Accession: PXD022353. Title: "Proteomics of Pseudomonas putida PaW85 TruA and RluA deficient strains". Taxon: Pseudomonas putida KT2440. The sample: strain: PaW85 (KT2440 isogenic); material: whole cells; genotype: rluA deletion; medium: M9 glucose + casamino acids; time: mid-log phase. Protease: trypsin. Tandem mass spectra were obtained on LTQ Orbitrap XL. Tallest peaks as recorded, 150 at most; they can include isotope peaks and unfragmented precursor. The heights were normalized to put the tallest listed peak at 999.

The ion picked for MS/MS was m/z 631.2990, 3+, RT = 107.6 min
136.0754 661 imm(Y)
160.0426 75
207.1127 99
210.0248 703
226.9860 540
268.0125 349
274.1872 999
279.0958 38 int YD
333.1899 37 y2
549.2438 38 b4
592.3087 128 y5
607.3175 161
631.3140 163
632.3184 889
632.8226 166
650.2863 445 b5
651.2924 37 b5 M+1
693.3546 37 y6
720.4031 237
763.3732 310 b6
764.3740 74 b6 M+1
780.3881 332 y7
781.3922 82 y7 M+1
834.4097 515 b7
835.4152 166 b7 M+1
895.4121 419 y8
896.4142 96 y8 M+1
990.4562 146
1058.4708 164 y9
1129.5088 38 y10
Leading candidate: YRNDTIAYDSTTGTWK
Probability: 99%
PTMs: none | Theoretical neutral mass: 1890.8748 Da | Precursor mass error: +0.2 ppm | Matched intensity: 44% | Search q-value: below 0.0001 | Protein match: LPS-assembly protein LptD (lptD, A5VXJ8) | Residues: 790-805 | Residues the ladder does not order: Y1-D4, T12-T14, W15-K16